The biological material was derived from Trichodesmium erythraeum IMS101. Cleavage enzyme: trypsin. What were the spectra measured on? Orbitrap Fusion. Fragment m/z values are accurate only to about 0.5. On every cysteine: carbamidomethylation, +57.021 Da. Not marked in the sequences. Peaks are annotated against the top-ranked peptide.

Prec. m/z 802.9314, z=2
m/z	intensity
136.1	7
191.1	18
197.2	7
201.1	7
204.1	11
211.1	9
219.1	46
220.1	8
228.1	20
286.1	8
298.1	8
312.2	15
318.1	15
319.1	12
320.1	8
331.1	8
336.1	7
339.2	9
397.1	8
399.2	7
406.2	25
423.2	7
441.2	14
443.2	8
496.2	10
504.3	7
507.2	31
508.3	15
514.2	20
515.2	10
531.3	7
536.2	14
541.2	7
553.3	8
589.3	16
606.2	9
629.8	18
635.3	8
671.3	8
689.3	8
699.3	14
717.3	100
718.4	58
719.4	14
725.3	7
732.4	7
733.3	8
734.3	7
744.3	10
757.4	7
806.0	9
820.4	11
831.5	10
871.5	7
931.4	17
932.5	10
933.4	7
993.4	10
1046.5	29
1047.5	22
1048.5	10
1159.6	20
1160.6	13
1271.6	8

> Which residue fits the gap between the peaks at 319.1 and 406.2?
The step is 87.1; serine (S) has residue mass 87.0 and matches it.

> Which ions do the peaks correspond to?
191.1  a2
201.1  b2-H2O
204.1  y2
219.1  b2
318.1  b3
319.1  y3
406.2  y4
507.2  y5
531.3  a5
541.2  b5-H2O
635.3  y12-H2O(2+)
699.3  y7-H2O
717.3  y7
718.4  y7+i
757.4  b7-H2O
871.5  b8-NH3
931.4  y9
932.5  y9+i
1046.5  y10
1047.5  y10+i
1159.6  y11
1160.6  y11+i

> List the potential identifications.
AFVQLDTLPLTSDGK 99%

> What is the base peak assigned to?
m/z 717.3: y7, the last 7 residues (PLTSDGK), charge 1+.

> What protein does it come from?
AMP-dependent synthetase and ligase (Tery_3820, Q10Y10), residues 1307 to 1321.

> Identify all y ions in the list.
y2, y3, y4, y5, y7, y9, y10 and y11.

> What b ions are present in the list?
b2 and b3.